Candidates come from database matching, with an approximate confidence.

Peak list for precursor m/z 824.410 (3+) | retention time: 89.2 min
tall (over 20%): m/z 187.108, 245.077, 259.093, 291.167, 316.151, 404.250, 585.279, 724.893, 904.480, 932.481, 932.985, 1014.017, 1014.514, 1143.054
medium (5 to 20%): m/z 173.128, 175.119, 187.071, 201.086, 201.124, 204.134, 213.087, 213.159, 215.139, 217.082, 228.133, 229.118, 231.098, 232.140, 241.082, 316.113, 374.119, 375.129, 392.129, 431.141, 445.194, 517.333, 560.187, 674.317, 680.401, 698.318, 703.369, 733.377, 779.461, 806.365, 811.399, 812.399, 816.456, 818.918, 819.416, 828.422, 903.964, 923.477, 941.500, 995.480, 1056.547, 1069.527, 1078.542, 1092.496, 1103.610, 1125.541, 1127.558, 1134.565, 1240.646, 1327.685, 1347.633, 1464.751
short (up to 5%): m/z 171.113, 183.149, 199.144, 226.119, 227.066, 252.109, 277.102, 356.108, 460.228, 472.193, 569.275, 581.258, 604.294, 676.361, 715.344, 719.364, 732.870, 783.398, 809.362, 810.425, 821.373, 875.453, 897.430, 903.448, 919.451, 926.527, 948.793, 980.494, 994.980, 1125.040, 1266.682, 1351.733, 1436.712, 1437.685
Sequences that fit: {"SVEEYGGLTAHSGQEFVYLLSGK": "99%"}
Modifications: none
Formula: C111H167N27O37
Theoretical neutral mass: 2470.2016 Da
Matched intensity: 44%
Bonds covered: 17 of 22
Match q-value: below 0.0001
Source protein: Transcriptional regulator, XRE family (Pden_0477, A1AZ95)
Species: Paracoccus denitrificans
Observed mass: 2470.208 Da
Identified fragments:
m/z 204.134: y2
m/z 291.167: y3
m/z 404.250: y4
m/z 517.333: y5
m/z 680.401: y6
m/z 779.461: y7
m/z 926.527: y8
m/z 1240.646: y11
m/z 1327.685: y12
m/z 1464.751: y13
m/z 732.870: y13++
m/z 818.918: y15++
m/z 875.453: y16++
m/z 903.964: y17++
m/z 932.481: y18++
m/z 1014.017: y19++
m/z 1078.542: y20++
m/z 719.364: y20+++
m/z 1143.054: y21++
m/z 187.108: b2
m/z 316.151: b3
m/z 445.194: b4
m/z 923.477: y18-H2O++
m/z 1069.527: y20-H2O++
m/z 1125.541: b21-H2O++
m/z 819.416: y15++ isotope
m/z 932.985: y18++ isotope
m/z 1014.514: y19++ isotope
Probable second peptide in the scan: GLGLNMELLDAEDEE/2 at m/z 824.37, with b2 171.113, b3 228.133, y2 277.102, y3 392.129, b7 715.344, b8 828.422

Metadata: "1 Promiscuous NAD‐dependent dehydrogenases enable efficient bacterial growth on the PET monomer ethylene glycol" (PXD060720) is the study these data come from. The sample was taken from Paracoccus denitrificans SD1. Digestion protease: trypsin. The instrument in this experiment was Orbitrap Exploris 480; ions were fragmented by HCD.